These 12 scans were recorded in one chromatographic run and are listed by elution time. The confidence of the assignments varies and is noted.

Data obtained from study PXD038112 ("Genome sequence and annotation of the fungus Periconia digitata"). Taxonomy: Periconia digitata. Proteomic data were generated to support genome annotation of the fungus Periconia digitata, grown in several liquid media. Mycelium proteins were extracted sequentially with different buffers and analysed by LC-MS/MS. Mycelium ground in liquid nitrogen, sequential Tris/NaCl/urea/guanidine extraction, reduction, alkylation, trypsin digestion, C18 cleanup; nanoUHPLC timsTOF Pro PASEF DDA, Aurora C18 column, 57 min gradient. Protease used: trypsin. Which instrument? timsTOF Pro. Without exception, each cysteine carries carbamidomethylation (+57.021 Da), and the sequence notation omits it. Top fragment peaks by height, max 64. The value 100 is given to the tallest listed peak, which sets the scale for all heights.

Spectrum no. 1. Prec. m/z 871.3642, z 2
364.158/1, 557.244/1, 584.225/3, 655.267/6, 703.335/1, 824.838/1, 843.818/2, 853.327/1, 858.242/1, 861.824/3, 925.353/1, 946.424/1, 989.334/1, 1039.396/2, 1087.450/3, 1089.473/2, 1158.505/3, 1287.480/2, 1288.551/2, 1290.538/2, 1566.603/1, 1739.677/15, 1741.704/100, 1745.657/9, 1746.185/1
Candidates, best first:
1) TESHEAPGDDGEGGLDR (0.60)
Ions assigned: 655.267 [b6], 584.225 [b5], 1087.450 [y11], 1158.505 [y12], 1039.396 [b10], 703.335 [y7]

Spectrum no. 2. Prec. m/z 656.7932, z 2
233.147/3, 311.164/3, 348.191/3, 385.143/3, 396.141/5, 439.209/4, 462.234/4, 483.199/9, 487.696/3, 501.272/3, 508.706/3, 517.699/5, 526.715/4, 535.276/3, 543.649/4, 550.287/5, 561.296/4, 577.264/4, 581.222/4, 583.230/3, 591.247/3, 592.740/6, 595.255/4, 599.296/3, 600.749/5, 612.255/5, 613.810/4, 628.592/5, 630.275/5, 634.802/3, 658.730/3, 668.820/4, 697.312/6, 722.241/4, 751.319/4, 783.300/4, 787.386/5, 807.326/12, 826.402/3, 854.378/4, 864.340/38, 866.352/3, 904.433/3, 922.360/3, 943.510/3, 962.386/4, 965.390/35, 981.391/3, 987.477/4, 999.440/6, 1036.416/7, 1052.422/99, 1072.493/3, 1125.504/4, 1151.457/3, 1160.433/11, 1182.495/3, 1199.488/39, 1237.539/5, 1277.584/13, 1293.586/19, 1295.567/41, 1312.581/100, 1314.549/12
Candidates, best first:
1) IFSTGCADENAK (0.99)
Precursor error: -3.6 ppm
Explained intensity: 39%
Bond coverage: 6 of 11
Ions assigned: 1052.422 [y10], 1199.488 [y11], 864.340 [y8], 965.390 [y9], 807.326 [y7], 483.199 [y9^2+], 526.715 [y10^2+], 981.391 [b9], 591.247 [y11-H2O^2+], 348.191 [b3]

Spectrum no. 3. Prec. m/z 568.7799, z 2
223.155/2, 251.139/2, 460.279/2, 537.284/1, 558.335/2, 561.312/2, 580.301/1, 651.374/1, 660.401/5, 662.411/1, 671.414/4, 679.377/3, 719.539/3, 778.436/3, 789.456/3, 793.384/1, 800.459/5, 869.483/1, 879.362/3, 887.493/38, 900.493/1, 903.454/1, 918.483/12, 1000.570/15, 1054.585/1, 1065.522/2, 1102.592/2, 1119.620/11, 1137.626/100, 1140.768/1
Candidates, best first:
1) AM[Oxidation]EETVTLAR (0.90)
Precursor error: -8.0 ppm
Explained intensity: 9%
Bond coverage: 4 of 9
Ions assigned: 918.483 [y8], 660.401 [y6], 1065.522 [y9], 460.279 [y4]
Apparently also in the isolation window: HLSEIVVGQR, 2+, precursor 569.32. Ions: 558.335 [y5], 671.414 [y6], 679.377 [b6], 800.459 [y7], 887.493 [y8], 1000.570 [y9]

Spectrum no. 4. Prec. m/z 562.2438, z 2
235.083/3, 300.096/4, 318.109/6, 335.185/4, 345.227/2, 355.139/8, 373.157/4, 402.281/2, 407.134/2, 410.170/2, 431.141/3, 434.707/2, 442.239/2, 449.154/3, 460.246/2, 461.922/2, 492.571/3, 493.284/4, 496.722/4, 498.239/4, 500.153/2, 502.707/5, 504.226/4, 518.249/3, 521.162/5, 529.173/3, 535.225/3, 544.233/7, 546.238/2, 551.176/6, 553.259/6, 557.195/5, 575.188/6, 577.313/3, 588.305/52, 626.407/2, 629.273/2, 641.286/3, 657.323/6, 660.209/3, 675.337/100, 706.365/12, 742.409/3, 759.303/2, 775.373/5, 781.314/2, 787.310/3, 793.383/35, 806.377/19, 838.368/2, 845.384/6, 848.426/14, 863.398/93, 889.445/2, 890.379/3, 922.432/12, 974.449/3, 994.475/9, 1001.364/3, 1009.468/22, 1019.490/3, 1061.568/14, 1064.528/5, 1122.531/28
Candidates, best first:
1) EMGMSGADAVR (0.99)
Precursor error: -6.0 ppm
Explained intensity: 51%
Bond coverage: 5 of 10
Ions assigned: 675.337 [y7], 863.398 [y9], 588.305 [y6], 806.377 [y8], 657.323 [y7-H2O], 575.188 [b6-H2O], 318.109 [b3], 845.384 [y9-H2O], 300.096 [b3-H2O], 431.141 [b4-H2O], 449.154 [b4], 442.239 [y4-H2O], 460.246 [y4]

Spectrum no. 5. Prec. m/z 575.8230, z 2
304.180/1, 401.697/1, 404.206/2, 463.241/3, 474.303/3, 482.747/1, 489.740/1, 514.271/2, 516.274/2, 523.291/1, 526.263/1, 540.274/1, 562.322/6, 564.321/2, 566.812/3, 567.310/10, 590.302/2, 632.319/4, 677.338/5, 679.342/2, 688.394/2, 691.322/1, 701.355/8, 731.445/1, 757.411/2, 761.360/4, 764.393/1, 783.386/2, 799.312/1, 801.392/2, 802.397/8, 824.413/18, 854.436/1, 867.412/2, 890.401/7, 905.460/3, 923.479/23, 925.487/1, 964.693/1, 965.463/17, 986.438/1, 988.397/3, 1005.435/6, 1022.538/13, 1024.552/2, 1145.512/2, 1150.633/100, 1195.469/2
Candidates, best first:
1) KVVFDVAGTSK (0.99)
Precursor error: -6.9 ppm
Explained intensity: 66%
Bond coverage: 6 of 10
Ions assigned: 1150.633 [parent], 923.479 [y9], 824.413 [y8], 1022.538 [y10], 567.310 [parent-NH3^2+], 562.322 [y6], 677.338 [y7], 463.241 [y5], 474.303 [b4], 905.460 [y9-H2O], 566.812 [parent-H2O^2+], 688.394 [b6]

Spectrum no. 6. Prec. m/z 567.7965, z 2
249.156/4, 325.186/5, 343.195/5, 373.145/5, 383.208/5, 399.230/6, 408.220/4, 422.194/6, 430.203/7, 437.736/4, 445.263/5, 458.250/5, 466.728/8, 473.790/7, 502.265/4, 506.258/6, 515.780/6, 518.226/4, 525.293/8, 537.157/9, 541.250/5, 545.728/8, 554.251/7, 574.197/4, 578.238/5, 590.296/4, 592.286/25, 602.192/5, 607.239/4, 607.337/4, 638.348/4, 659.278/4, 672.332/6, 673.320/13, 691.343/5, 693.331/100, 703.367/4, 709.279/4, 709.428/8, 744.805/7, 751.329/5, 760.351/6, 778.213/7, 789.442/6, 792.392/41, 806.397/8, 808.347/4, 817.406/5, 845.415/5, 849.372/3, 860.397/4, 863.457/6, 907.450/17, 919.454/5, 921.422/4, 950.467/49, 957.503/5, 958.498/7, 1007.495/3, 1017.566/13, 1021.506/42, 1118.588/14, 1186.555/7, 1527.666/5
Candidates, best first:
1) IASAVTGICSR (0.99)
Precursor error: -6.9 ppm
Explained intensity: 48%
Bond coverage: 5 of 10
Ions assigned: 693.331 [y6], 950.467 [y9], 1021.506 [y10], 792.392 [y7], 592.286 [y5], 525.293 [b6-H2O], 466.728 [y9-H2O^2+], 845.415 [y8-H2O], 325.186 [b4-H2O], 343.195 [b4]

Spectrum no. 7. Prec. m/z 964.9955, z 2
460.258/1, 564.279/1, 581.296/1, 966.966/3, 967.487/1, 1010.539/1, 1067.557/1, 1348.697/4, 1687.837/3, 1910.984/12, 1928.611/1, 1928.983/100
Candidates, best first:
1) QIGPGGAPGQGPPQQVTSPR (0.60)
Ions assigned: 1928.983 [parent], 1348.697 [y13], 1687.837 [y18], 581.296 [b7], 564.279 [b7-NH3], 460.258 [y4]

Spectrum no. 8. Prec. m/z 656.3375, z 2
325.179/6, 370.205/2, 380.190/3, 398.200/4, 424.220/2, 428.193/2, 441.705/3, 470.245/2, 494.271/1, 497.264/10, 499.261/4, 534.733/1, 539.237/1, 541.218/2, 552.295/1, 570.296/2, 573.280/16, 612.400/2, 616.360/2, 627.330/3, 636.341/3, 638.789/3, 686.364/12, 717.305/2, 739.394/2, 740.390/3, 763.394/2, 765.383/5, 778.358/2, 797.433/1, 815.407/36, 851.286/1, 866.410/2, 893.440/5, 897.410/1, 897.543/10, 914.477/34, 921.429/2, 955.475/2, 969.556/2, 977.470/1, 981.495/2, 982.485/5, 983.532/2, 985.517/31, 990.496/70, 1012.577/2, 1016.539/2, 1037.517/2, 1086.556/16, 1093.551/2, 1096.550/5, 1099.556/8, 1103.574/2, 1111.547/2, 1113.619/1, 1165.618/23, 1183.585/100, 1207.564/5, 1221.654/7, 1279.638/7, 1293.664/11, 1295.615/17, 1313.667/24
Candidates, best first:
1) GAPTAVELPEAEK (0.99)
Precursor error: -8.6 ppm
Explained intensity: 35%
Bond coverage: 6 of 12
Ions assigned: 815.407 [y7], 914.477 [y8], 985.517 [y9], 1165.618 [y11-H2O], 573.280 [y5], 1086.556 [y10], 686.364 [y6], 497.264 [b6], 398.200 [b5], 380.190 [b5-H2O], 370.205 [a5], 739.394 [b8]

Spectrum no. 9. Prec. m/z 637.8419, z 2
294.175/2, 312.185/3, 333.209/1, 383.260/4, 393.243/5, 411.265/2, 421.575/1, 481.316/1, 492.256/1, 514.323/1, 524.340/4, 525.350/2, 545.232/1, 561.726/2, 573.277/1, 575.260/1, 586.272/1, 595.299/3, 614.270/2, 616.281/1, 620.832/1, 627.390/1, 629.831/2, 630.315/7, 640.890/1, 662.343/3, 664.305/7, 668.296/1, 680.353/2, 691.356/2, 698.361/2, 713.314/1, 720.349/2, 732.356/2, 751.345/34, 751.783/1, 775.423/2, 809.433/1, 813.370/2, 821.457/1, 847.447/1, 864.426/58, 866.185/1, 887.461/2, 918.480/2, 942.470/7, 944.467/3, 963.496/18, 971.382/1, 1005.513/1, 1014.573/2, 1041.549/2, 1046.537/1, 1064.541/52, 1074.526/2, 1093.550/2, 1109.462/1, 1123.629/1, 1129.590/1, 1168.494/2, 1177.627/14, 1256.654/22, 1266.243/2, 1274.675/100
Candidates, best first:
1) PLTVLSDTDVSK (0.99)
Precursor error: -5.7 ppm
Explained intensity: 76%
Bond coverage: 8 of 11
Ions assigned: 1274.675 [parent], 864.426 [y8], 1064.541 [y10], 751.345 [y7], 963.496 [y9], 1177.627 [y11], 942.470 [b9], 664.305 [y6], 393.243 [b4-H2O], 524.340 [b5], 383.260 [a4], 312.185 [b3], 294.175 [b3-H2O], 1041.549 [b10], 411.265 [b4], 1046.537 [y10-H2O], 809.433 [b8-H2O], 333.209 [y3]

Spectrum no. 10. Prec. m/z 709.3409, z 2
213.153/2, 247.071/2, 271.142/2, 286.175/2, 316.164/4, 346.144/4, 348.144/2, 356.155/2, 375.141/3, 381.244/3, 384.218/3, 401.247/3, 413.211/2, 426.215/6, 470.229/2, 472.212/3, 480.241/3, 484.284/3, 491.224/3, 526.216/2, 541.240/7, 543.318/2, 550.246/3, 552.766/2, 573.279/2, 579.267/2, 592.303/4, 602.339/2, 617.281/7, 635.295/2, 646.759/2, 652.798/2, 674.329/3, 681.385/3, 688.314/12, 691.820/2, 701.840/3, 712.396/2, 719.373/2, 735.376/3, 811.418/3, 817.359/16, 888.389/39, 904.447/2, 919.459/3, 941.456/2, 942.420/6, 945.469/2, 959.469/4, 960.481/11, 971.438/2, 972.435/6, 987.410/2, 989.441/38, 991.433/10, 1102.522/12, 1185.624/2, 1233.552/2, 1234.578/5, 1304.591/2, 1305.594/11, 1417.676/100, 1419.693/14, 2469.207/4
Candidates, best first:
1) IAMLTAEFDNHR (0.99)
Precursor error: -10.4 ppm
Explained intensity: 60%
Bond coverage: 9 of 11
Ions assigned: 1417.676 [parent], 888.389 [y7], 989.441 [y8], 817.359 [y6], 1102.522 [y9], 688.314 [y5], 541.240 [y4], 617.281 [y10^2+], 426.215 [y3], 316.164 [b3], 971.438 [y8-H2O], 652.798 [y11^2+], 286.175 [LTA internal], 1304.591 [y11], 1233.552 [y10]

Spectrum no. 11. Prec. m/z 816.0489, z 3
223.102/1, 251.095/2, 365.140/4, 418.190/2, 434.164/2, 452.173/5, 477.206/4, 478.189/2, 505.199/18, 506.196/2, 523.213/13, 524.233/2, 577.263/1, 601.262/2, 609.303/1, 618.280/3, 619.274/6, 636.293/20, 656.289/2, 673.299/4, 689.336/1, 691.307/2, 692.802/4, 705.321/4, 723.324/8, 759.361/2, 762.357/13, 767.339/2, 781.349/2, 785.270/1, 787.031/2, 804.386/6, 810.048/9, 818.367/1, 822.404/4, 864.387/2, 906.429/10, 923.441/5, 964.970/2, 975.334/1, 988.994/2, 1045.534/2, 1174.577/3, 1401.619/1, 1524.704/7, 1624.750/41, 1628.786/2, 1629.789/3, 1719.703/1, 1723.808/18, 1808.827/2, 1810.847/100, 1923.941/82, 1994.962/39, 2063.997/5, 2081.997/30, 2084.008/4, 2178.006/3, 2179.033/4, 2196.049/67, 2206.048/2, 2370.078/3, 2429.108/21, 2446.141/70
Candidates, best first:
1) SYNSAISVTPDHEPCGTVLEAAK (0.90)
Precursor error: -9.5 ppm
Explained intensity: 86%
Bond coverage: 10 of 22
Ions assigned: 1810.847 [y17], 1923.941 [y18], 2446.141 [parent], 2196.049 [y21], 1624.750 [y15], 1994.962 [y19], 2081.997 [y20], 636.293 [b6], 1723.808 [y16], 505.199 [b5-H2O], 523.213 [b5], 762.357 [y14^2+], 810.048 [parent-H2O^3+], 723.324 [b7], 804.386 [b8-H2O], 619.274 [b6-NH3], 2063.997 [y20-H2O], 923.441 [b9], 452.173 [b4], 2179.033 [y21-NH3], 365.140 [b3], 705.321 [b7-H2O], 822.404 [b8], 692.802 [b13-NH3^2+], 618.280 [b6-H2O], 1174.577 [y11], 2178.006 [y21-H2O], 988.994 [y19-H2O^2+], 1045.534 [y10], 434.164 [b4-H2O], 223.102 [a2], 1401.619 [b13]

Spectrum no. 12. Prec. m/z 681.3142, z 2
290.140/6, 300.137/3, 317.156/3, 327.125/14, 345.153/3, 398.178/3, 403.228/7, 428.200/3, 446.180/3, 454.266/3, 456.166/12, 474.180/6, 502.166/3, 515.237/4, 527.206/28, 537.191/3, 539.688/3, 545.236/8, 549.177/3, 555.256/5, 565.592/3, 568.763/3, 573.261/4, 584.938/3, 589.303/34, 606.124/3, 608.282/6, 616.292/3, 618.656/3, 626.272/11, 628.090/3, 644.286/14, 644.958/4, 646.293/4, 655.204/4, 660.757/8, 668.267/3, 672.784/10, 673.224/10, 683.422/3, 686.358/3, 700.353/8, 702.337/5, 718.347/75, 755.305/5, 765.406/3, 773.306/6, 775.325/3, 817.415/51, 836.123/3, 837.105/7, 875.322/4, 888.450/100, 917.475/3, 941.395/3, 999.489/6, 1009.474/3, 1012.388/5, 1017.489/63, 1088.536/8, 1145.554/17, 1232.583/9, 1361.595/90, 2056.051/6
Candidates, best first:
1) ESGAEAVEWLDR (0.99)
Precursor error: -8.9 ppm
Explained intensity: 64%
Bond coverage: 10 of 11
Ions assigned: 888.450 [y7], 718.347 [y5], 1017.489 [y8], 817.415 [y6], 589.303 [y4], 527.206 [b6-H2O], 1145.554 [y10], 327.125 [b4-H2O], 644.286 [b7], 456.166 [b5-H2O], 626.272 [b7-H2O], 1232.583 [y11], 1088.536 [y9], 403.228 [y3], 474.180 [b5], 290.140 [y2], 608.282 [y11-NH3^2+], 999.489 [y8-H2O], 941.395 [b9-H2O], 616.292 [a7]